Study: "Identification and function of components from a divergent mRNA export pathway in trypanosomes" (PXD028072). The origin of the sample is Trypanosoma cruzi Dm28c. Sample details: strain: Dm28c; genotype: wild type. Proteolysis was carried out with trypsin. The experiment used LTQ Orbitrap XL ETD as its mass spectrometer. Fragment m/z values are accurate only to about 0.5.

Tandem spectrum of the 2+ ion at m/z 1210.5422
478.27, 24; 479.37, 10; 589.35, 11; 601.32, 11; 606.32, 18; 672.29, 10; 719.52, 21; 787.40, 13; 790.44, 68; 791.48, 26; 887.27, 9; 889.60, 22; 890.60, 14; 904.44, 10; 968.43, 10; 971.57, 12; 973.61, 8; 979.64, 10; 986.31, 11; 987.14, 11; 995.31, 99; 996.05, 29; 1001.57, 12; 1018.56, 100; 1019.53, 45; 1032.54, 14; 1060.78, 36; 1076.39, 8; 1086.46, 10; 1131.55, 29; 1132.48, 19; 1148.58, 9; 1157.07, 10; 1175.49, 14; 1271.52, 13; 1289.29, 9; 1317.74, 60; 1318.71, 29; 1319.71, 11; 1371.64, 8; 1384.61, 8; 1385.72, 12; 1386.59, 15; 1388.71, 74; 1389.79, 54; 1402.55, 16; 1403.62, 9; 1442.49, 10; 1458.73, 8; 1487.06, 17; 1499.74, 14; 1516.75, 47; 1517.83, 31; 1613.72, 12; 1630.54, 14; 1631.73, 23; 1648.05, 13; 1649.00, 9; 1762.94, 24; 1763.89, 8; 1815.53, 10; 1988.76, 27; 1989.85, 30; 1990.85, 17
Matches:
1. NADMPEDMQADAIEVALQAMEK	0.99
Modifications: none; Monoisotopic mass: 2419.0705 Da; Intensity explained: 71%; Backbone bonds with an ion: 13 of 21; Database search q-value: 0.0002; Protein: Dynein light chain (TCDM_13942, V5BSX5); Observed mass: 2419.070 Da; Residues the ladder does not order: N1-D3, P5-E6, D7-M8, D11-A12, A19-K22
Peak assignments: 478.27 y4, 479.37 y4 isotope, 589.35 y5-NH3, 606.32 y5, 719.52 y6, 790.44 y7, 791.48 y7 isotope, 887.27 b8-NH3, 889.60 y8, 890.60 y8 isotope, 904.44 b8, 995.31 y18++, 1001.57 y9-NH3, 1018.56 y9, 1019.53 y9 isotope, 1032.54 b9, 1060.78 y19++, 1086.46 b10-NH3, 1131.55 y10, 1132.48 y10 isotope, 1271.52 b12-H2O, 1317.74 y12, 1318.71 y12 isotope, 1384.61 b13-H2O, 1388.71 y13, 1389.79 y13 isotope, 1402.55 b13, 1403.62 b13 isotope, 1499.74 y14-NH3, 1516.75 y14, 1517.83 y14 isotope, 1613.72 b15-NH3, 1762.94 y16, 1763.89 y16 isotope